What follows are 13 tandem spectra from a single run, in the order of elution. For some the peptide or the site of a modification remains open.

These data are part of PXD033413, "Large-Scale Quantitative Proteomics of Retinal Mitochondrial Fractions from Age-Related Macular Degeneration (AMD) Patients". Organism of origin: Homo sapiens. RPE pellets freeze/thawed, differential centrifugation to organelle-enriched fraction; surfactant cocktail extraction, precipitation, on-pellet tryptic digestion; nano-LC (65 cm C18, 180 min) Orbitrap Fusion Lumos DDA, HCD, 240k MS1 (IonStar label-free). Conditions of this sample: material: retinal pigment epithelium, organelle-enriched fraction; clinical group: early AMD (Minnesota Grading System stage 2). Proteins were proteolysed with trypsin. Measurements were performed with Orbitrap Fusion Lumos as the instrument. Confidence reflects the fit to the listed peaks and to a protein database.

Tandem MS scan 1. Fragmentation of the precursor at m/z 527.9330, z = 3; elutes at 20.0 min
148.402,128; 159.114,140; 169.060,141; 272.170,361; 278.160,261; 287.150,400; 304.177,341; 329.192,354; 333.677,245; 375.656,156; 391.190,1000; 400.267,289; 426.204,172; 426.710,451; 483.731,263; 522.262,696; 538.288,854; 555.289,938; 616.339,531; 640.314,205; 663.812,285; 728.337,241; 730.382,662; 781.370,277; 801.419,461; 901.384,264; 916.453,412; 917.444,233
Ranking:
1) DHQRSR(cit)ANGVPTSR [long shot, 35%]
2) DHQ(deam)RSRANGVPTSR [long shot, 10%]
3) something else [toss-up, 55%]
Precursor neutral mass: 1580.777 Da
Ion assignments for the first candidate: 391.190 = b6 2+, 426.710 = b7 2+, 483.731 = b8 2+, 522.262 = prec-NH3 3+, 616.339 = y6, 730.382 = y7, 781.370 = b6, 801.419 = y8

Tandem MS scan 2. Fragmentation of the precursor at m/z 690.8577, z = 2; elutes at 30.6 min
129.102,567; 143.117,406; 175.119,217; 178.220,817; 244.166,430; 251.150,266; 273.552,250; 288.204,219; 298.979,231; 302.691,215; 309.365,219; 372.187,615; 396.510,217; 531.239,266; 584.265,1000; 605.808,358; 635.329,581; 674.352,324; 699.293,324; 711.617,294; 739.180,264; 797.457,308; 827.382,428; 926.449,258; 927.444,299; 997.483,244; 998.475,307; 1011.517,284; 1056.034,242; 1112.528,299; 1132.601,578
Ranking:
1) GIVNAVKDPDAN(-nh3)GK [likely, 70%]
2) something else [long shot, 30%]
Precursor neutral mass: 1379.701 Da
Ion assignments: 129.102 = y1-H2O, 143.117 = a2, 372.187 = y4, 584.265 = y6, 605.808 = y12 2+, 699.293 = y7, 797.457 = b8, 827.382 = y8, 926.449 = y9, 997.483 = y10

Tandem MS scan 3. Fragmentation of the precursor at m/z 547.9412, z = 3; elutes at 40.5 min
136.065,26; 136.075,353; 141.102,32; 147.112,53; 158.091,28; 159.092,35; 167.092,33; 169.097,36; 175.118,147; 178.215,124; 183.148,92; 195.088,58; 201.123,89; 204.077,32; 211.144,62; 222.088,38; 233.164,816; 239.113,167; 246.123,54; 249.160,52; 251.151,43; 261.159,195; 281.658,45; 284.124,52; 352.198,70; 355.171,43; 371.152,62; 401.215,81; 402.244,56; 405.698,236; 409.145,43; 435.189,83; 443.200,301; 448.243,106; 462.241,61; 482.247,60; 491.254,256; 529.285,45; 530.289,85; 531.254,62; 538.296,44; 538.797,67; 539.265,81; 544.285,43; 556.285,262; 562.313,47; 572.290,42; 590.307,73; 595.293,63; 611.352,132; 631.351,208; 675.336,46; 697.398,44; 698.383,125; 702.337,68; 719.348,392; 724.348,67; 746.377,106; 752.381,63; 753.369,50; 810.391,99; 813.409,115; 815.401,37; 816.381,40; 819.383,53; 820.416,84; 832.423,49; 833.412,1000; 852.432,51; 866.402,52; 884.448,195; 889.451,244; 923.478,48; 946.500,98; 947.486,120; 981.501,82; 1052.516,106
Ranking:
1) THLTHYGIYLGD(-h2o)NR [very likely, 85%]
2) something else [long shot, 15%]
Modifications: dehydration on D12; Theoretical neutral mass: 1640.8059 Da; Share of listed intensity explained: 33%; Precursor neutral mass: 1640.802 Da; Order not fixed by the main ion series: T1-H2, G11-N13
Ion assignments: 136.075 = immonium Y, 158.091 = y1-NH3, 175.118 = y1, 239.113 = b2, 352.198 = b3, 405.698 = b7 2+, 443.200 = y4, 462.241 = b8 2+, 556.285 = y5, 562.313 = a5, 572.290 = b5-H2O, 590.307 = b5, 595.293 = y10 2+, 719.348 = y6, 753.369 = b6, 810.391 = b7, 815.401 = y7-NH3, 832.423 = y7, 889.451 = y8, 923.478 = b8, 1052.516 = y9

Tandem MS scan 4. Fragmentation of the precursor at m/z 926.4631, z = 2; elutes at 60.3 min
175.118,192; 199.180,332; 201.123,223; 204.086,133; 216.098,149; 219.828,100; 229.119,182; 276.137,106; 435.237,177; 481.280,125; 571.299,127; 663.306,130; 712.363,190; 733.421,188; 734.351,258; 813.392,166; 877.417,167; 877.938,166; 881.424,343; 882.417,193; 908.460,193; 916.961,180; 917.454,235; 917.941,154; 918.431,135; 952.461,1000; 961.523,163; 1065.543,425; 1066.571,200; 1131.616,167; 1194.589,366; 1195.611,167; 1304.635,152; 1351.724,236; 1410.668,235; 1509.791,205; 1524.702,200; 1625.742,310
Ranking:
1) LITNSEEIAFYNGN(-nh3)KR [long shot, 35%]
2) LITNSEEIAFYN(-nh3)GNKR [long shot, 35%]
3) something else [long shot, 30%]
Precursor neutral mass: 1850.912 Da
Ion assignments for the first candidate: 175.118 = y1, 199.180 = a2, 216.098 = TN internal, 571.299 = y5, 734.351 = y6, 881.424 = y7, 917.454 = prec-H2O 2+, 917.941 = prec-NH3 2+, 952.461 = y8, 1065.543 = y9, 1194.589 = y10, 1410.668 = y12, 1524.702 = y13, 1625.742 = y14

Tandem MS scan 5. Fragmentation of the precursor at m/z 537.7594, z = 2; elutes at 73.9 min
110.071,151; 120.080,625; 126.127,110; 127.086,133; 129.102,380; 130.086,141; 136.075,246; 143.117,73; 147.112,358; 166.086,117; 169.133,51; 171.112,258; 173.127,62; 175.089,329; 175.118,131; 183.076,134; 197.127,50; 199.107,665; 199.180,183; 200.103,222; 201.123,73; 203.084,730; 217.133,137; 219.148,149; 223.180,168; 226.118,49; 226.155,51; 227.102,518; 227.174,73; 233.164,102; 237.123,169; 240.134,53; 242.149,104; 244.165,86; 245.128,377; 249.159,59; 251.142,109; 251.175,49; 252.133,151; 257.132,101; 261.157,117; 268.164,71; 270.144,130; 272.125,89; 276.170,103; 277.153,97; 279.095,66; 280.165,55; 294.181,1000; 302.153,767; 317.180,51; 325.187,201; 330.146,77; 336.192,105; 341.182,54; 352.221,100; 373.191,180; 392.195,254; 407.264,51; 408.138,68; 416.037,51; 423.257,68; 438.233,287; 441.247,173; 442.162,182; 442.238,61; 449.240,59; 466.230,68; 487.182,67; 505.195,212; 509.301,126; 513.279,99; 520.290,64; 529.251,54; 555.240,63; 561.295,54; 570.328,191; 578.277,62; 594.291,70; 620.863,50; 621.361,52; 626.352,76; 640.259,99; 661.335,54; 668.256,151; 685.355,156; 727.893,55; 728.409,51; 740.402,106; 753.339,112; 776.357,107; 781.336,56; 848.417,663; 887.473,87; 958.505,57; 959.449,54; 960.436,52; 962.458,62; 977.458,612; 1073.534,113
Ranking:
1) PEYDYLFK [near certain, 99%]
Modifications: none; Theoretical neutral mass: 1073.5070 Da; Share of listed intensity explained: 43%; Precursor neutral mass: 1073.504 Da; Cleavage: one end was not made by the enzyme; Order not fixed by the main ion series: none
Ion assignments: 120.080 = immonium F, 129.102 = y1-H2O, 130.086 = y1-NH3, 136.075 = immonium Y, 147.112 = y1, 199.107 = a2, 227.102 = b2, 276.170 = y2-H2O, 277.153 = y2-NH3, 294.181 = y2, 407.264 = y3, 408.138 = EYD internal, 442.162 = YDY internal, 487.182 = b4-H2O, 505.195 = b4, 529.251 = prec-NH3 2+, 555.240 = YDYL internal, 570.328 = y4, 640.259 = a5, 668.256 = b5, 685.355 = y5, 753.339 = a6, 781.336 = b6, 848.417 = y6, 959.449 = y7-H2O, 960.436 = y7-NH3, 977.458 = y7

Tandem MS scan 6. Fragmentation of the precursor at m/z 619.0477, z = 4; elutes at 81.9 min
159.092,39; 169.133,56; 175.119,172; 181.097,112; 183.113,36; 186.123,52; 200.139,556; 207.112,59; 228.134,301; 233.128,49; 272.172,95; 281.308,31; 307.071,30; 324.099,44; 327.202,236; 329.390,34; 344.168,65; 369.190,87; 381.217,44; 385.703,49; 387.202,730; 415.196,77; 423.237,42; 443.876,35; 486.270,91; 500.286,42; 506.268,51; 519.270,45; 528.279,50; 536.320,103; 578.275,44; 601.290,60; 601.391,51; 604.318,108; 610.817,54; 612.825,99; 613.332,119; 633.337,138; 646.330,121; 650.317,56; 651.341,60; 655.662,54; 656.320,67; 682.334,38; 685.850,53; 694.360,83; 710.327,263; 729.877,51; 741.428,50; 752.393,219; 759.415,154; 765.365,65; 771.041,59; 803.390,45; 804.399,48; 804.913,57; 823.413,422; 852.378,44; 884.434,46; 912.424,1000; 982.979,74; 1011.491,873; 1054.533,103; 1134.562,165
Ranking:
1) YC(cam)GKPYT(-h2o)YAYGLGLNHFVPDR [very likely, 85%]
2) something else [long shot, 15%]
Modifications: carbamidomethylation on C2 and dehydration on T7; Theoretical neutral mass: 2472.1685 Da; Share of listed intensity explained: 55%; Precursor neutral mass: 2472.162 Da; Order not fixed by the main ion series: Y1-C2, G3-K4, P5-T7, G11-L12, G13-L14, P19-D20
Ion assignments: 175.119 = y1, 186.123 = GK internal, 200.139 = LN-CO internal, 228.134 = LN internal, 324.099 = b2, 369.190 = y3-H2O, 385.703 = y6 2+, 387.202 = y3, 486.270 = y4, 519.270 = y9-NH3 2+, 604.318 = y11-NH3 2+, 612.825 = y11 2+, 613.332 = y11 2+ isotope, 633.337 = y5, 655.662 = y17 3+, 685.850 = y12-NH3 2+, 694.360 = y12 2+, 710.327 = b12 2+, 729.877 = y13 2+, 752.393 = y6-H2O, 852.378 = b7, 884.434 = y7, 912.424 = b16-NH3 2+, 982.979 = y17 2+, 1054.533 = y9

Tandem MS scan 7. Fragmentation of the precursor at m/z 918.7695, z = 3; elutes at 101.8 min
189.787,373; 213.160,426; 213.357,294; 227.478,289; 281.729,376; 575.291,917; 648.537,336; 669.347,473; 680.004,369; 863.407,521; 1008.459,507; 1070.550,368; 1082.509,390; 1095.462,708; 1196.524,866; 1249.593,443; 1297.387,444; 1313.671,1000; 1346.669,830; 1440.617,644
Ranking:
1) VSAPLRFPAMNEPFTSC(cam)C(cam)IGSAGQR picked at isotope +1 [toss-up, 60%]
2) something else [toss-up, 40%]
Precursor neutral mass: 2753.287 Da (M+1 peak)
Ion assignments: 575.291 = y6, 1095.462 = y10, 1196.524 = y11, 1313.671 = b12, 1440.617 = y13

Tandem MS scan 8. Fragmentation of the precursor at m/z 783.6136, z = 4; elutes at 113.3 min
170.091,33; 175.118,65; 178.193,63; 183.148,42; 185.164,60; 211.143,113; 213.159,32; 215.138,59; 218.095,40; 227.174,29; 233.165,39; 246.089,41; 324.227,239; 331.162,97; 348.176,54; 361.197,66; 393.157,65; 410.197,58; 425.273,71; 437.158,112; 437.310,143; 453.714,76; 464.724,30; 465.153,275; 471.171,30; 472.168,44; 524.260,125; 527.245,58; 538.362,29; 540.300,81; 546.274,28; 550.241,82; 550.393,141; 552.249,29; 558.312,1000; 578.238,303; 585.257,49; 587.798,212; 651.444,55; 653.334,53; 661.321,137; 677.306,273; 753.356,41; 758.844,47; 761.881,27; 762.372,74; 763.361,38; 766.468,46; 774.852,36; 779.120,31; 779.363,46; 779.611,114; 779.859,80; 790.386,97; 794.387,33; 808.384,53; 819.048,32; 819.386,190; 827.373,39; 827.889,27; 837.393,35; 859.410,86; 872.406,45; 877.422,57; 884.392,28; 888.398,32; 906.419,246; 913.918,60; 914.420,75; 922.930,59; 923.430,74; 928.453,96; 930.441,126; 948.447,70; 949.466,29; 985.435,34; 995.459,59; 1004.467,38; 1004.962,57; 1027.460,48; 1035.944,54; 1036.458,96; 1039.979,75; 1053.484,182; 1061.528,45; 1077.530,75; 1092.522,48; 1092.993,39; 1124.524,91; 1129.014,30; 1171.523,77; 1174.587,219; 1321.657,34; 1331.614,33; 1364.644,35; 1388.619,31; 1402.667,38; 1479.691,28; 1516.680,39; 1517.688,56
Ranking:
1) C(pyrocam)SPHLVLSALTSDNHGATYAFSGTHYWR [likely, 70%]
2) something else [long shot, 30%]
Precursor neutral mass: 3130.425 Da
Ion assignments: 175.118 = y1, 185.164 = LV-CO internal, 213.159 = LV internal, 215.138 = LT internal, 331.162 = y4 2+, 361.197 = y2, 410.197 = y6 2+, 437.158 = a4, 453.714 = y7 2+, 465.153 = b4, 524.260 = y3, 527.245 = y8 2+, 550.241 = a5, 578.238 = b5, 661.321 = y4, 677.306 = b6, 758.844 = y13 2+, 762.372 = y5, 779.120 = prec-H2O 4+, 779.363 = prec-NH3 4+, 779.611 = prec-NH3 4+ isotope, 779.859 = prec-NH3 4+ 2nd isotope, 790.386 = b7, 808.384 = b15 2+, 819.048 = y22 3+, 819.386 = y6, 827.373 = y14 2+, 827.889 = b16-H2O 2+, 859.410 = b8-H2O, 872.406 = b17 2+, 877.422 = b8, 884.392 = y15 2+, 888.398 = y7-H2O, 906.419 = y7, 913.918 = b18-H2O 2+, 914.420 = b18-NH3 2+, 922.930 = b18 2+, 923.430 = b18 2+ isotope, 930.441 = b9-H2O, 948.447 = b9, 985.435 = y17 2+, 995.459 = b19-H2O 2+, 1004.467 = b19 2+, 1004.962 = b19 2+ isotope, 1035.944 = y18 2+, 1036.458 = y8-NH3, 1039.979 = b20 2+, 1053.484 = y8, 1061.528 = b10, 1124.524 = y9, 1171.523 = y21 2+, 1364.644 = b13, 1388.619 = y11, 1402.667 = y25 2+, 1516.680 = y13, 1517.688 = y13 isotope

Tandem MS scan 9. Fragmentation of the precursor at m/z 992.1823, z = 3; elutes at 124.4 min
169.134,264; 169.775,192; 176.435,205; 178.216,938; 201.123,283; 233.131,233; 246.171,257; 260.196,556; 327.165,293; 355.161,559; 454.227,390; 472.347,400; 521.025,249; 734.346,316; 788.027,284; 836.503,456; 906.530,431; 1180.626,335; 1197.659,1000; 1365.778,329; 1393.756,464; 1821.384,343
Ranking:
1) ID(-h2o)GSLVIRPYTPVTSDEDQGYVDLVIK [long shot, 25%]
2) IDGS(-h2o)LVIRPYTPVTSDEDQGYVDLVIK [long shot, 5%]
3) something else [likely, 70%]
Precursor neutral mass: 2973.525 Da
Ion assignments for the first candidate: 201.123 = SL internal, 260.196 = y2, 327.165 = a4, 355.161 = b4, 472.347 = y4, 836.503 = b8, 906.530 = y8, 1180.626 = b11-NH3, 1197.659 = b11

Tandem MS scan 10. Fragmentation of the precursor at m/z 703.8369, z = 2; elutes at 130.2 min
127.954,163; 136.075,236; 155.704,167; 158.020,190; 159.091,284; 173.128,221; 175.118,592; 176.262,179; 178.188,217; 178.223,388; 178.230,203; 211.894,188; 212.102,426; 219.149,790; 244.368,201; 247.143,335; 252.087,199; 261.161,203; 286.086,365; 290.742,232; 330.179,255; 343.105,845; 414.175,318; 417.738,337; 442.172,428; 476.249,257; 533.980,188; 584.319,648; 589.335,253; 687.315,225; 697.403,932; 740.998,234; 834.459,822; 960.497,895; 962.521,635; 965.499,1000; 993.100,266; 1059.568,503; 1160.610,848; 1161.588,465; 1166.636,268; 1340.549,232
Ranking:
1) C(pyrocam)AAGVMHLFYVR [likely, 70%]
2) something else [long shot, 30%]
Precursor neutral mass: 1405.659 Da
Ion assignments: 136.075 = immonium Y, 175.118 = y1, 286.086 = b3, 343.105 = b4, 417.738 = y6 2+, 442.172 = b5, 584.319 = y4, 697.403 = y5, 834.459 = y6, 965.499 = y7

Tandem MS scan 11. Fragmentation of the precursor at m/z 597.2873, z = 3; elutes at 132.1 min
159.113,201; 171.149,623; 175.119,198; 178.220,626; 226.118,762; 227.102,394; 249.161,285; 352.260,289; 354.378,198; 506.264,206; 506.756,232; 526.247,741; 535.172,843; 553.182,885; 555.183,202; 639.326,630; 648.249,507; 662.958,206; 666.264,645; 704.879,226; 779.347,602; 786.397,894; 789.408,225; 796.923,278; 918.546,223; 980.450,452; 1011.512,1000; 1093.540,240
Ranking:
1) C(cam)HGN(-nh3)TLLPQFLGMYR [likely, 70%]
2) something else [long shot, 30%]
Precursor neutral mass: 1788.840 Da
Ion assignments: 175.119 = y1, 226.118 = PQ internal, 506.264 = y8 2+, 526.247 = y4, 535.172 = b5-H2O, 553.182 = b5, 639.326 = y5, 648.249 = b6-H2O, 666.264 = b6, 779.347 = b7, 786.397 = y6, 1011.512 = y8

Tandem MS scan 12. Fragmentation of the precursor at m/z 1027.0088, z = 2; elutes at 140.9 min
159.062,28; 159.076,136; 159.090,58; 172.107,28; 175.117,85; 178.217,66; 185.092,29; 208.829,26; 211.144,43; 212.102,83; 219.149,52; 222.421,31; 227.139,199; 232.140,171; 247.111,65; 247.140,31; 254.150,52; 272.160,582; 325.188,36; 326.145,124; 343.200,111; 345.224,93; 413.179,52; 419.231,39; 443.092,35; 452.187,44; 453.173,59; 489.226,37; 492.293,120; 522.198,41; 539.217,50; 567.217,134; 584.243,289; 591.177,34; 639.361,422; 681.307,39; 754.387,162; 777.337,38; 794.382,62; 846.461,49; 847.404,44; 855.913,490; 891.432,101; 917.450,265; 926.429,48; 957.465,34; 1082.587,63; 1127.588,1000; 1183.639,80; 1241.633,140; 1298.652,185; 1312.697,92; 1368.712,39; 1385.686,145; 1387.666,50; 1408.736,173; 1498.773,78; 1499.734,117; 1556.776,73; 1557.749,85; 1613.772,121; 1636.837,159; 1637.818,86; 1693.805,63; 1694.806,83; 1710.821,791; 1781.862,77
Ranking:
1) SALAPGGNSGNPIYDFFLGR [near certain, 99%]
Modifications: none; Theoretical neutral mass: 2052.0065 Da; Share of listed intensity explained: 70%; Precursor neutral mass: 2052.003 Da; Cleavage: one end was not made by the enzyme; Order not fixed by the main ion series: S1-A2, P12-I13
Ion assignments: 159.076 = b2, 175.117 = y1, 211.144 = PI internal, 212.102 = NP internal, 232.140 = y2, 254.150 = b3-H2O, 272.160 = b3, 325.188 = b4-H2O, 326.145 = PGGN internal, 343.200 = b4, 345.224 = y3, 413.179 = PGGNS internal, 492.293 = y4, 639.361 = y5, 754.387 = y6, 794.382 = b10-H2O, 847.404 = y16-NH3 2+, 855.913 = y16 2+, 891.432 = y17 2+, 917.450 = y7, 926.429 = b11, 1127.588 = y9, 1241.633 = y10, 1298.652 = y11, 1385.686 = y12, 1499.734 = y13, 1613.772 = y15, 1693.805 = y16-NH3, 1694.806 = y16-NH3 isotope, 1710.821 = y16, 1781.862 = y17

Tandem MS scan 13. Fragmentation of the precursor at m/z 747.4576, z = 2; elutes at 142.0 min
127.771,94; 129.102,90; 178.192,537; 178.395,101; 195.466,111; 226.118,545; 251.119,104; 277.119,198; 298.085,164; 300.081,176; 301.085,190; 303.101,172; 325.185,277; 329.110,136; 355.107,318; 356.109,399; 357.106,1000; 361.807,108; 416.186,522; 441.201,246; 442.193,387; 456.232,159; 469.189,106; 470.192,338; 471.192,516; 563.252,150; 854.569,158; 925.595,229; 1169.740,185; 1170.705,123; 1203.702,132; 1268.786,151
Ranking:
1) PQVMLAPLISIALK [very likely, 85%]
2) something else [long shot, 15%]
Modifications: none; Theoretical neutral mass: 1492.9051 Da; Share of listed intensity explained: 22%; Precursor neutral mass: 1492.901 Da; Cleavage: one end was not made by the enzyme; Order not fixed by the main ion series: P1-Q2, P7-K14
Ion assignments: 129.102 = y1-H2O, 226.118 = b2, 325.185 = b3, 456.232 = b4, 854.569 = y8, 925.595 = y9, 1169.740 = y11, 1268.786 = y12